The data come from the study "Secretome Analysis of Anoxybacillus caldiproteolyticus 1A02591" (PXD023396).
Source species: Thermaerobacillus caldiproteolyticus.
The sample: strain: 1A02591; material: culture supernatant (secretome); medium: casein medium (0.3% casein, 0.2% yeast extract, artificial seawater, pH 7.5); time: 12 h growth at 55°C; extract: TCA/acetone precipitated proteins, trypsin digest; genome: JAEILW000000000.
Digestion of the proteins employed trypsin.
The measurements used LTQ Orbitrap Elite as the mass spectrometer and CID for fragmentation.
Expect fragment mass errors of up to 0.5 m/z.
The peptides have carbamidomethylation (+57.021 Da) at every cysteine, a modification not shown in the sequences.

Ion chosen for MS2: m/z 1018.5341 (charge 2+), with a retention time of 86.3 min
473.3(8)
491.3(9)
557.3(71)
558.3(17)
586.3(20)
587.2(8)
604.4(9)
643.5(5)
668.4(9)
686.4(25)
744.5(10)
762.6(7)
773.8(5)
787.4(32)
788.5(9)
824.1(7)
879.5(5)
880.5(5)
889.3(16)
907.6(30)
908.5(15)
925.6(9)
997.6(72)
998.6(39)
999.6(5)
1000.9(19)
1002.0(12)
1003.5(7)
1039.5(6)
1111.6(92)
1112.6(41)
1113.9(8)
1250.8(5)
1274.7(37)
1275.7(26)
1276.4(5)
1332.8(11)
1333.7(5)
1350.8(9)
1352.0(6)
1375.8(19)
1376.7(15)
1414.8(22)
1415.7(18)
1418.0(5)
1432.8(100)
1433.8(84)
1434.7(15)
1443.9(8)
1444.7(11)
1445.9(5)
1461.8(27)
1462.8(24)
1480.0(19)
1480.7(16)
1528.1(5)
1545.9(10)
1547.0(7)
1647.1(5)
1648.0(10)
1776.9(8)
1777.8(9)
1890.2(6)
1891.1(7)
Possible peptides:
#1 FIETIGTYNPLTEPAEIK, probability 0.99
Modifications: none | Chemical formula: C94H146N20O30 | Monoisotopic mass: 2035.0514 Da | Bond coverage: 11 of 17 | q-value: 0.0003 | Organism: Thermaerobacillus caldiproteolyticus | Order not fixed by the main ion series: F1-E3, P10-L11, P14-E16, I17-K18
Matched peaks: 473.3 b4-H2O | 491.3 b4 | 557.3 y5 | 558.3 y5 iso1 | 586.3 b5-H2O | 587.2 b5-H2O iso1 | 604.4 b5 | 643.5 b6-H2O | 668.4 y6-H2O | 686.4 y6 | 744.5 b7-H2O | 762.6 b7 | 787.4 y7 | 788.5 y7 iso1 | 824.1 y15 2+ | 879.5 y16-H2O 2+ | 925.6 b8 | 997.6 y9 | 998.6 y9 iso1 | 1039.5 b9 | 1111.6 y10 | 1112.6 y10 iso1 | 1274.7 y11 | 1275.7 y11 iso1 | 1332.8 b12-H2O | 1350.8 b12 | 1352.0 b12 iso1 | 1375.8 y12 | 1376.7 y12 iso1 | 1414.8 y13-H2O | 1432.8 y13 | 1433.8 y13 iso1 | 1461.8 b13-H2O | 1545.9 y14 | 1547.0 y14 iso1 | 1776.9 b16 | 1777.8 b16 iso1